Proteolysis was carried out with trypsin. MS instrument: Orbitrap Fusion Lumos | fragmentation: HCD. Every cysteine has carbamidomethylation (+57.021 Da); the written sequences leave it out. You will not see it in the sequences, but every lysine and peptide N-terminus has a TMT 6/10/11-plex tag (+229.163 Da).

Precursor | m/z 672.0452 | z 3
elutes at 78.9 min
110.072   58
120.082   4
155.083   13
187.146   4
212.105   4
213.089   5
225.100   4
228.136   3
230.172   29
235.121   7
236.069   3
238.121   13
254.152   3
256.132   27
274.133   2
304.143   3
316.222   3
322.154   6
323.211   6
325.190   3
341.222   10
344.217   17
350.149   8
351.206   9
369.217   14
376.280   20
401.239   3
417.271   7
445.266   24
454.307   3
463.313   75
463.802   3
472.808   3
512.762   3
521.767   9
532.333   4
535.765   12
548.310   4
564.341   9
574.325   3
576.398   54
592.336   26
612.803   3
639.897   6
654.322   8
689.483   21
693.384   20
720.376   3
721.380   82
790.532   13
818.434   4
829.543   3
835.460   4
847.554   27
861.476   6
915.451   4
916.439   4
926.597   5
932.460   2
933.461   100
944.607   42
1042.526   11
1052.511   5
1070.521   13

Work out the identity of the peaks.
{"110.072": "imm H", "120.082": "imm F", "155.083": "internal-PG", "213.089": "internal-PD", "230.172": "cleaved tag", "235.121": "internal-HP", "238.121": "internal-PGT-H2O", "256.132": "internal-PGT", "316.222": "a1", "344.217": "b1", "350.149": "internal-PDH", "369.217": "internal-PGTL", "376.280": "y1", "417.271": "a2", "445.266": "b2", "463.313": "y2", "463.802": "y7-H2O(2+)", "472.808": "y7(2+)", "532.333": "y8-H2O(2+)", "535.765": "b7(2+)", "564.341": "a3", "574.325": "b3-H2O", "576.398": "y3", "592.336": "b3", "612.803": "b9(2+)", "654.322": "b10-H2O(2+)", "689.483": "y4", "693.384": "a4", "721.380": "b4", "790.532": "y5", "818.434": "b5", "829.543": "y6-H2O", "847.554": "y6", "915.451": "b6-H2O", "916.439": "b6-NH3", "926.597": "y7-H2O", "933.461": "b6", "944.607": "y7", "1042.526": "a7", "1052.511": "b7-H2O", "1070.521": "b7"}

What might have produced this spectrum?
NTFEPDHPGTLISK (prob. 99%)

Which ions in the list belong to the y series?
y1, y2, y3, y4, y5, y6 and y7.

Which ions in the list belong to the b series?
b1, b2, b3, b4, b5, b6, b7 and b9.